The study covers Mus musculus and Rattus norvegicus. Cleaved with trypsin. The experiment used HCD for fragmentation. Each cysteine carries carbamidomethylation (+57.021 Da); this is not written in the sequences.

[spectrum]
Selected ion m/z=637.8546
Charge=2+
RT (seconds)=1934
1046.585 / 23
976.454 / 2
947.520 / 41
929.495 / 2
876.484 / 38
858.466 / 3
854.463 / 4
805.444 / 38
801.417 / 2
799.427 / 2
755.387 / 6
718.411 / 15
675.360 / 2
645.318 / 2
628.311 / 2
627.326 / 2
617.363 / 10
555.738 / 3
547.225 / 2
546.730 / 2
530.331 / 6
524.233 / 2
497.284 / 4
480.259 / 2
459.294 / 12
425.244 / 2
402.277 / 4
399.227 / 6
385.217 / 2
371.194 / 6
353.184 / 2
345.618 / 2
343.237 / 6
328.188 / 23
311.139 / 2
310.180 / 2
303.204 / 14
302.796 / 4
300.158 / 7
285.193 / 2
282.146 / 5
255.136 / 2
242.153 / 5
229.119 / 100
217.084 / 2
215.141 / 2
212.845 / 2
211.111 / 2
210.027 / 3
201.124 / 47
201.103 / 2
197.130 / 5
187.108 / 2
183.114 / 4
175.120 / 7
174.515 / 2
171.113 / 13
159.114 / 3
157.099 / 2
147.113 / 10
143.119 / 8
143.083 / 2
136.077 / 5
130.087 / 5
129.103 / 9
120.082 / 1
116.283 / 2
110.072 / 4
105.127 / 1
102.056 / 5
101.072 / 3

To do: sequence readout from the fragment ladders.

The precursor at m/z 637.8546, charge 2+, has a neutral mass of 1273.695 Da.

From the C-terminus, the y series, with water plus one proton (19.018) as its origin:
y1 147.113: +128.095 = K
y ion 303.204: +156.091 = a gap (could be R, or G + V, in either order)
y ion 402.277: +99.073 = V
y ion 459.294: +57.017 = G
y ion 530.331: +71.037 = A
y ion 617.363: +87.032 = S
y ion 718.411: +101.048 = T
y ion 805.444: +87.033 = S
y ion 876.484: +71.040 = A
y ion 947.520: +71.036 = A
y ion 1046.585: +99.065 = V
From the final y ion to the whole peptide (MH+): 228.12 = a gap (could be D + L/I, or E + V, in either order)

b series, read from the N-terminus, beginning at a proton (1.007):
b2 229.119: +228.112 = a gap (could be D + L/I, or E + V, or M + P, in either order)
b3 328.188: +99.069 = V
b4 399.227: +71.039 = A

What the steps support is <228.112>VAASTSAGV<156.091>K; they leave the rest open.

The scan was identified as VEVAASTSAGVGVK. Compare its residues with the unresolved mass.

228.112 = VE (calculated 228.111)
156.091 = GV (calculated 156.090)
The whole peptide comes to 1273.688 Da, against 1273.695 measured.

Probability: 0.99
Marked peaks:
ion	m/z
y1	147.113
y3	303.204
y4	402.277
y5	459.294
y6	530.331
y7	617.363
y8	718.411
y9	805.444
y10	876.484
y11	947.520
y12	1046.585
b2	229.119
b3	328.188
b4	399.227
y1-H2O	129.103
y1-NH3	130.087
y3-H2O	285.193
y10-H2O	858.466
b2-H2O	211.111
b3-H2O	310.180
a2	201.124
int(AA)	143.083
int(VA-CO)	143.119
int(GV)	157.099
int(VA)	171.113
int(VAA)	242.153
int(EVA-H2O)	282.146
int(EVA)	300.158
int(EVAA)	371.194
Imm-E	102.056